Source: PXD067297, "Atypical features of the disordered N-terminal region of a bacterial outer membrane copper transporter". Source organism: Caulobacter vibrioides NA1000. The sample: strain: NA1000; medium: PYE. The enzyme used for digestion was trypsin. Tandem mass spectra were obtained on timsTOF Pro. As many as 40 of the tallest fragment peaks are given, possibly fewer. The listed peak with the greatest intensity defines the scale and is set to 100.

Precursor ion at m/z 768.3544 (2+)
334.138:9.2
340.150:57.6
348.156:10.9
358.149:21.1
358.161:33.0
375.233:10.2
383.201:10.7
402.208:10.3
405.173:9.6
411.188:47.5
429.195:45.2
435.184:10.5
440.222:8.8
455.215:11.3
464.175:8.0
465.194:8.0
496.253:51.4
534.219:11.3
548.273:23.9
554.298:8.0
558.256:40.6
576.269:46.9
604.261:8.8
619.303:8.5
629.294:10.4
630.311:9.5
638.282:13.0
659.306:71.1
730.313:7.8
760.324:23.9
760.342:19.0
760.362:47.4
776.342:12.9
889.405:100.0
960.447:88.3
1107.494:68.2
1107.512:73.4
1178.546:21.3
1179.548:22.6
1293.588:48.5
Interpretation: EIDAFAETYGYTR, very high, 99%
Elemental formula: C69H98N16O24
Explained intensity: 76%
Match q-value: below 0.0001
Peak labels: internal DAF (334.138); b(3)-H2O (340.150); internal FAE (348.156); b(3) (358.161); b(4)-H2O (411.188); b(4) (429.195); y(4) (496.253); a(5) (548.273); b(5)-H2O (558.256); b(5) (576.269); b(6)-H2O (629.294); y(11)-H2O(2+) (638.282); y(5) (659.306); y(6) (760.362); b(7) (776.342); y(7) (889.405); y(8) (960.447); y(9) (1107.512); y(10) (1178.546); y(10) isotope (1179.548); y(11) (1293.588)